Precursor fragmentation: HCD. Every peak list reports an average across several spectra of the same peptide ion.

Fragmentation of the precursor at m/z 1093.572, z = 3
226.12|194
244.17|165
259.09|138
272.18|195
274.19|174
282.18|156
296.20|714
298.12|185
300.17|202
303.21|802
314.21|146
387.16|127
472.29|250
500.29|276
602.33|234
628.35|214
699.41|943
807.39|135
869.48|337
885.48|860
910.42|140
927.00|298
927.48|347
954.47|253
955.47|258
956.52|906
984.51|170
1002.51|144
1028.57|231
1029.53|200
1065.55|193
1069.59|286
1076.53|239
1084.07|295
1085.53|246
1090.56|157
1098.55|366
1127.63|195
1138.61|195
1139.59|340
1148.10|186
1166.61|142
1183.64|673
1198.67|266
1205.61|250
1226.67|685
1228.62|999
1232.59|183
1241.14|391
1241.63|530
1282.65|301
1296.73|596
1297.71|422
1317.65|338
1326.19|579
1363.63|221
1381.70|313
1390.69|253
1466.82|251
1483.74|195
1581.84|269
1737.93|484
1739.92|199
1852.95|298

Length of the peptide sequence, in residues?
31 residues in total.

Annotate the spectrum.
303.21 -> y2 +KR; 699.41 -> y6; 885.48 -> y8 +GE; 956.52 -> y9 +A; 1069.59 -> y10 +L; 1183.64 -> y11 +N; 1296.73 -> y12 +I; 1466.82 -> y14 +AV; 1581.84 -> y15 +D; 1737.93 -> y17 +GV; 1852.95 -> y18 +N(+0.98); 927.00 -> y18++; 1084.07 -> y21++ +SNL; 1148.10 -> y22++ +Q; 1205.61 -> y23++ +D; 1241.14 -> y24++ +A; 1297.71 -> y25++ +L; 1326.19 -> y26++ +G; 314.21 -> b3 +VTL; 500.29 -> b4 +W; 628.35 -> b5 +Q; 869.48 -> b8 +GLA; 984.51 -> b9 +D; 1166.61 -> y11-NH3; 1139.59 -> y22-NH3++; 1232.59 -> y24-NH3++; 1317.65 -> y26-NH3++; 1381.70 -> y27-NH3++; 296.20 -> b3-H2O; 472.29 -> a4; 272.18 -> internal LW-CO; 282.18 -> internal PIA; 300.17 -> internal LW; 387.16 -> internal N(+0.98)GVD; 1241.63 -> y24++ 13C

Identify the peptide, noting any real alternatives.
- VTLWQGLADQSNLN(+0.98)GVDAVINLAGEPIADKR - near certain

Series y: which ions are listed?
y2, y6, y8, y9, y10, y11, y12, y14, y15, y17, y18, y21, y22, y23, y24, y25 and y26.

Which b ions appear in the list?
b3, b4, b5, b8 and b9.

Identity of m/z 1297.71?
That's y25++ at m/z 1297.71, in other words the last 25 residues (LADQSNLNGVDAVINLAGEPIADKR), charge 2+.

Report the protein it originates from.
Epimerase family protein YfcH (yfcH, P77775), residues 45 to 75.